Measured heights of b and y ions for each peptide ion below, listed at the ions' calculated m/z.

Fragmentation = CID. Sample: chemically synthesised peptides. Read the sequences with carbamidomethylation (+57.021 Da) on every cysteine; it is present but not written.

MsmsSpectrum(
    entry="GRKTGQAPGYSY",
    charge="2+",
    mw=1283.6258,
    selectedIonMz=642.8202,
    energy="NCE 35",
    moz=[182.081, 214.130, 269.113, 314.680, 342.225, 398.725, 427.236, 432.177, 443.272, 489.198, 500.294, 508.767, 552.283, 586.251, 628.353, 657.288, 699.390, 785.346, 796.442, 842.368, 853.464, 943.416, 1016.527, 1071.510, 1103.559],
    I=[1, 2, 6, 1, 3, 1, 2, 5, 3, 1, 19, 62, 52, 94, 20, 11, 100, 1, 3, 1, 6, 1, 9, 2, 1],
    ion=["y1+", "b2+", "y2+", "b6++", "b3+", "b8++", "b9++", "y3+", "b4+", "y4+", "b5+", "b10++", "b11++", "y5+", "b6+", "y6+", "b7+", "y7+", "b8+", "y8+", "b9+", "y9+", "b10+", "y10+", "b11+"]
)

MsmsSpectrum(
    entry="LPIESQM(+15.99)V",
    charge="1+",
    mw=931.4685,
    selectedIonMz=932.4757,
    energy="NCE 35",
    moz=[265.122, 324.228, 393.180, 453.271, 480.212, 540.303, 609.255, 668.361, 722.339, 815.397, 819.392],
    I=[6, 5, 11, 42, 23, 22, 19, 100, 13, 98, 41],
    ion=["y2+", "b3+", "y3+", "b4+", "y4+", "b5+", "y5+", "b6+", "y6+", "b7+", "y7+"]
)

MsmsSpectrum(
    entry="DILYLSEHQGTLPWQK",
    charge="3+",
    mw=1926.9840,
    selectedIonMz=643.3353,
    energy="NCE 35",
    moz=[229.118, 275.171, 279.655, 336.197, 342.202, 386.721, 461.251, 479.261, 486.245, 505.266, 550.275, 558.303, 578.785, 612.312, 618.350, 629.309, 655.828, 671.388, 685.851, 705.382, 712.370, 734.378, 772.435, 793.902, 829.457, 834.424, 850.444, 891.446, 906.986, 957.515, 971.483, 1094.574, 1099.542, 1156.563, 1257.611, 1370.695],
    I=[15, 1, 2, 1, 14, 1, 1, 1, 1, 12, 2, 24, 3, 6, 10, 11, 19, 6, 4, 2, 31, 1, 1, 56, 2, 1, 100, 3, 1, 1, 2, 1, 1, 1, 1, 3],
    ion=["b2+", "y2+", "y4++", "y5++", "b3+", "y6++", "y3+", "y8++", "b8++", "b4+", "b9++", "y4+", "b10++", "y10++", "b5+", "b11++", "y11++", "y5+", "b12++", "b6+", "y12++", "b13++", "y6+", "y13++", "y7+", "b7+", "y14++", "b15++", "y15++", "y8+", "b8+", "y9+", "b9+", "b10+", "b11+", "b12+"]
)

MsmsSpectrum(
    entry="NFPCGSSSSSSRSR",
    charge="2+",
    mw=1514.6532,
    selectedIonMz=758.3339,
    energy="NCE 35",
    moz=[262.119, 262.151, 359.171, 418.252, 427.210, 470.726, 499.237, 505.284, 576.224, 579.252, 592.316, 627.762, 627.778, 663.255, 679.348, 701.312, 766.380, 837.320, 853.412, 924.352, 940.444, 997.466, 1011.384, 1098.416, 1157.496, 1254.517, 1254.549, 1341.549],
    I=[7, 7, 1, 2, 1, 1, 8, 5, 2, 4, 3, 100, 100, 7, 5, 19, 1, 4, 4, 3, 1, 3, 1, 5, 2, 16, 16, 4],
    ion=["b2+", "y2+", "b3+", "y3+", "y8++", "y9++", "y10++", "y4+", "b5+", "y11++", "y5+", "b12++", "y12++", "b6+", "y6+", "y13++", "y7+", "b8+", "y8+", "b9+", "y9+", "y10+", "b10+", "b11+", "y11+", "b12+", "y12+", "b13+"]
)

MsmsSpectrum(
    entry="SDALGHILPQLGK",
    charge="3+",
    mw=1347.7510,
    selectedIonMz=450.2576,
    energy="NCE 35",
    moz=[147.113, 159.113, 203.066, 204.134, 223.142, 271.668, 274.103, 291.138, 317.218, 328.211, 347.680, 384.753, 387.187, 404.222, 444.209, 445.277, 453.282, 481.793, 516.777, 538.335, 542.330, 573.319, 581.268, 601.830, 631.367, 655.414, 694.352, 768.498, 807.436, 904.489, 905.557, 962.578, 1032.547],
    I=[1, 1, 49, 5, 1, 15, 24, 2, 2, 1, 3, 1, 12, 29, 1, 1, 3, 100, 1, 60, 69, 4, 4, 1, 36, 9, 7, 6, 4, 1, 1, 1, 1],
    ion=["y1+", "y3++", "b2+", "y2+", "y4++", "y5++", "b3+", "b6++", "y3+", "y6++", "b7++", "y7++", "b4+", "b8++", "b5+", "y4+", "y8++", "y9++", "b10++", "y10++", "y5+", "b11++", "b6+", "b12++", "y12++", "y6+", "b7+", "y7+", "b8+", "b9+", "y8+", "y9+", "b10+"]
)

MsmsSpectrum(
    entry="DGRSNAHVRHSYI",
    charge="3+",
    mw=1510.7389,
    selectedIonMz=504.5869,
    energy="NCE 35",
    moz=[173.056, 295.165, 301.138, 329.157, 338.182, 369.668, 382.197, 387.716, 419.202, 456.246, 491.764, 497.252, 519.256, 530.232, 548.786, 565.782, 601.269, 609.298, 670.353, 675.357, 690.829, 698.863, 738.328, 774.426, 837.396, 911.485, 993.497, 1096.565],
    I=[1, 10, 1, 1, 1, 29, 4, 4, 8, 17, 2, 18, 4, 2, 2, 45, 23, 70, 1, 20, 100, 1, 4, 19, 1, 2, 1, 1],
    ion=["b2+", "y2+", "b6++", "b3+", "y5++", "b7++", "y3+", "y6++", "b8++", "y7++", "y8++", "b9++", "y4+", "b5+", "y9++", "b10++", "b6+", "b11++", "y11++", "y5+", "b12++", "y12++", "b7+", "y6+", "b8+", "y7+", "b9+", "y9+"]
)

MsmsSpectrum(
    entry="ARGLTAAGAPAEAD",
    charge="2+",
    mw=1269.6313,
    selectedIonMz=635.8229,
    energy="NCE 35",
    moz=[205.082, 228.146, 285.167, 334.124, 349.701, 385.219, 398.251, 405.162, 433.746, 469.264, 499.299, 502.214, 533.786, 569.304, 570.336, 573.251, 600.304, 630.273, 641.373, 698.394, 701.310, 769.432, 772.347, 866.484, 873.395, 937.521, 986.479, 1043.500, 1066.564, 1137.601],
    I=[1, 1, 1, 2, 1, 1, 2, 1, 2, 3, 4, 79, 38, 33, 8, 4, 1, 1, 7, 6, 6, 100, 4, 1, 2, 7, 1, 1, 8, 1],
    ion=["y2+", "b2+", "b3+", "y3+", "b8++", "b9++", "b4+", "y4+", "b10++", "b11++", "b5+", "y5+", "b12++", "b13++", "b6+", "y6+", "y13++", "y7+", "b7+", "b8+", "y8+", "b9+", "y9+", "b10+", "y10+", "b11+", "y11+", "y12+", "b12+", "b13+"]
)

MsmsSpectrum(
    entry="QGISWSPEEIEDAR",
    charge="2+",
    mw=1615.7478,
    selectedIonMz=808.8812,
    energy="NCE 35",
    moz=[246.156, 299.171, 361.183, 386.203, 431.201, 479.727, 490.226, 523.243, 572.283, 603.310, 616.283, 659.315, 659.799, 716.341, 732.352, 744.852, 861.395, 885.410, 958.448, 1014.453, 1045.480, 1127.537, 1231.559, 1256.579, 1318.591, 1371.606, 1431.675, 1442.643, 1488.697],
    I=[8, 9, 4, 2, 1, 2, 10, 1, 5, 9, 3, 11, 11, 2, 6, 1, 3, 1, 90, 1, 100, 2, 14, 1, 31, 7, 1, 1, 1],
    ion=["y2+", "b3+", "y3+", "b4+", "y7++", "y8++", "y4+", "y9++", "b5+", "y5+", "y10++", "b6+", "y11++", "y12++", "y6+", "y13++", "y7+", "b8+", "y8+", "b9+", "y9+", "b10+", "y10+", "b11+", "y11+", "b12+", "y12+", "b13+", "y13+"]
)

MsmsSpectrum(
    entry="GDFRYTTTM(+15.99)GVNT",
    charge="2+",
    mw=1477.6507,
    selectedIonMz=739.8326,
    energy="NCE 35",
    moz=[234.108, 320.124, 333.177, 390.198, 421.196, 476.225, 537.234, 545.237, 573.748, 580.274, 623.282, 638.281, 639.289, 653.808, 680.304, 711.322, 740.336, 840.377, 841.384, 942.432, 1003.440, 1089.467, 1146.488, 1159.541, 1245.557, 1359.600],
    I=[9, 1, 1, 5, 2, 13, 16, 1, 5, 1, 22, 18, 17, 11, 86, 5, 1, 7, 27, 28, 10, 40, 5, 1, 100, 1],
    ion=["y2+", "b3+", "y3+", "y4+", "b7++", "b4+", "y5+", "b9++", "b10++", "y10++", "b11++", "y6+", "b5+", "y11++", "b12++", "y12++", "b6+", "y8+", "b7+", "b8+", "y9+", "b9+", "b10+", "y10+", "b11+", "b12+"]
)

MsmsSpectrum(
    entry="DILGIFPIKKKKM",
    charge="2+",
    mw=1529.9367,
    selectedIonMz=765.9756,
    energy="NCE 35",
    moz=[229.118, 278.153, 342.202, 388.265, 399.224, 406.248, 436.791, 499.308, 510.325, 512.308, 534.343, 563.355, 566.867, 595.378, 627.403, 651.920, 659.376, 662.438, 691.450, 708.462, 775.522, 869.513, 872.575, 997.608, 1019.643, 1125.703, 1132.728, 1189.749, 1253.798, 1302.833, 1381.893],
    I=[2, 10, 3, 1, 24, 7, 3, 1, 4, 10, 8, 1, 2, 24, 29, 31, 6, 8, 100, 25, 1, 3, 44, 1, 53, 22, 5, 14, 29, 3, 1],
    ion=["b2+", "y2+", "b3+", "y6++", "b4+", "y3+", "y7++", "b9++", "y8++", "b5+", "y4+", "b10++", "y9++", "y10++", "b11++", "y11++", "b6+", "y5+", "b12++", "y12++", "y6+", "b8+", "y7+", "b9+", "y8+", "b10+", "y9+", "y10+", "b11+", "y11+", "b12+"]
)

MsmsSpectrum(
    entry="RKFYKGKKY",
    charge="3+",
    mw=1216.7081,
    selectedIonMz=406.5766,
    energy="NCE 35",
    moz=[182.081, 248.150, 285.203, 298.171, 310.176, 312.197, 362.219, 393.729, 432.272, 454.777, 467.263, 495.293, 518.824, 531.311, 595.335, 623.388, 723.430, 780.452],
    I=[13, 2, 5, 2, 100, 42, 63, 6, 4, 37, 5, 24, 66, 2, 11, 3, 5, 2],
    ion=["y1+", "y4++", "b2+", "b4++", "y2+", "y5++", "b5++", "y6++", "b3+", "b7++", "y7++", "y4+", "b8++", "y8++", "b4+", "y5+", "b5+", "b6+"]
)

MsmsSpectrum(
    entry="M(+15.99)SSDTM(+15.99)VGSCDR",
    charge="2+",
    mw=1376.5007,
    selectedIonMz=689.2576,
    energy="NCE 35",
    moz=[235.075, 290.146, 322.107, 347.153, 437.134, 450.177, 471.194, 528.708, 537.209, 538.181, 572.224, 594.230, 615.740, 693.298, 784.285, 840.334, 841.307, 928.339, 941.382, 1056.408, 1088.369, 1143.441, 1203.396, 1230.473],
    I=[8, 6, 1, 1, 10, 14, 2, 1, 24, 6, 5, 100, 3, 4, 31, 19, 8, 6, 27, 22, 3, 26, 7, 4],
    ion=["b2+", "y2+", "b3+", "y6++", "b4+", "y3+", "y8++", "y9++", "y4+", "b5+", "y10++", "y5+", "y11++", "y6+", "b7+", "y7+", "b8+", "b9+", "y8+", "y9+", "b10+", "y10+", "b11+", "y11+"]
)

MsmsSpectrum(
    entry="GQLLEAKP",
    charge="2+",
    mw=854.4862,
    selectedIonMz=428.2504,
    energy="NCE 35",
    moz=[186.087, 244.166, 299.171, 315.203, 335.710, 370.719, 412.255, 444.245, 541.298, 557.329, 612.335, 670.413, 740.430],
    I=[9, 6, 10, 4, 1, 14, 11, 7, 5, 14, 17, 20, 100],
    ion=["b2+", "y2+", "b3+", "y3+", "y6++", "b7++", "b4+", "y4+", "b5+", "y5+", "b6+", "y6+", "b7+"]
)

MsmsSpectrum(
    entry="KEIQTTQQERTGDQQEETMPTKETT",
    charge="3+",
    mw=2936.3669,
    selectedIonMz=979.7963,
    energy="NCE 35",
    moz=[350.156, 351.195, 371.229, 478.251, 479.254, 499.287, 579.298, 600.335, 621.826, 672.349, 676.351, 700.860, 701.383, 711.824, 758.374, 797.849, 807.392, 822.403, 829.441, 886.432, 908.439, 926.423, 950.953, 957.500, 1015.475, 1037.482, 1065.999, 1086.543, 1119.003, 1131.519, 1166.525, 1220.051, 1230.569, 1242.644, 1284.080, 1294.616, 1340.622, 1343.691, 1400.713, 1405.143, 1422.642, 1515.740, 1594.690, 1643.798],
    I=[1, 1, 1, 5, 2, 1, 2, 3, 6, 1, 37, 7, 7, 5, 79, 1, 8, 6, 2, 11, 11, 38, 10, 16, 14, 4, 17, 7, 11, 100, 5, 16, 19, 3, 9, 20, 22, 2, 1, 68, 14, 8, 2, 3],
    ion=["y3+", "b6++", "b3+", "y4+", "b8++", "b4+", "y5+", "b5+", "b10++", "b11++", "y6+", "b12++", "b6+", "y12++", "b13++", "y14++", "y7+", "b14++", "b7+", "b15++", "y8+", "y16++", "b16++", "b8+", "b17++", "y9+", "b18++", "b9+", "y19++", "b19++", "y10+", "y21++", "b21++", "b10+", "y22++", "b22++", "y23++", "b11+", "b12+", "y24++", "y12+", "b13+", "y14+", "b14+"]
)